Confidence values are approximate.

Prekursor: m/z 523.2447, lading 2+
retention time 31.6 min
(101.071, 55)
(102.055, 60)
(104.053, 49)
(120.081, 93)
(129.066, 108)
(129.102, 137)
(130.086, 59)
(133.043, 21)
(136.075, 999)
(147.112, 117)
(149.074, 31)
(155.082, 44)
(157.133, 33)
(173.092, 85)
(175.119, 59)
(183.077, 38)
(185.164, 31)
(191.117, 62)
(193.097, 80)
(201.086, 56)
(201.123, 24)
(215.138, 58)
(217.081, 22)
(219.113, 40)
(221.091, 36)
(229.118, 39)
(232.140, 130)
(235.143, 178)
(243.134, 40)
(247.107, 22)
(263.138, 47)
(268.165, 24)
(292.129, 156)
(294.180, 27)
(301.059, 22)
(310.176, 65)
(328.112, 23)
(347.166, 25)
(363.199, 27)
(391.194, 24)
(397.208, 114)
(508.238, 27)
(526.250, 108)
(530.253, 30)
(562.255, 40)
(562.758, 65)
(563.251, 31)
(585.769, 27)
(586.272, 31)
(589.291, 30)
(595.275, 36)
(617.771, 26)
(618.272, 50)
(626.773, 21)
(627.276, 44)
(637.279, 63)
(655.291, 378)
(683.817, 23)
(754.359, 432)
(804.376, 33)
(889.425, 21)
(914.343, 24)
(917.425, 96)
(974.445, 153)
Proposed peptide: AGYVEESYK, probability 99%
Chemical formula: C47H68N10O17; Explained intensity: 70%; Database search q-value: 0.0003; Precursor neutral mass: 1044.475 Da; Residues whose order the peaks leave open: none
Matched peaks:
136.08	imm(Y)
754.36	y6
655.29	y5
235.14	int(YV-CO)
292.13	b3
974.45	y8
129.10	y1-H2O
147.11	y1
397.21	y3
526.25	y4
129.07	b2
917.43	y7
193.10	int(GY-CO)
310.18	y2
637.28	y5-H2O
102.06	imm(E)
130.09	y1-NH3
101.07	a2
263.14	int(YV)
229.12	int(VE)
221.09	int(GY)
363.20	a4
508.24	y4-H2O
201.12	int(VE-CO)
391.19	b4
217.08	int(ES)

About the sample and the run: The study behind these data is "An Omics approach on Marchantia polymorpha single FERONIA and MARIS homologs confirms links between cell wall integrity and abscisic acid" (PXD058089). Biological source: Marchantia polymorpha. Recorded for this sample: run type: fraction series; material: thallus with rhizoids; pooled conditions: Tak-1, Tak-2, Mpfer-1, Mpmri-1; extract: strong cation exchange fractionation; fraction: SCX fraction 5. The protease here was trypsin. How were the spectra acquired? On Q Exactive Plus, using HCD.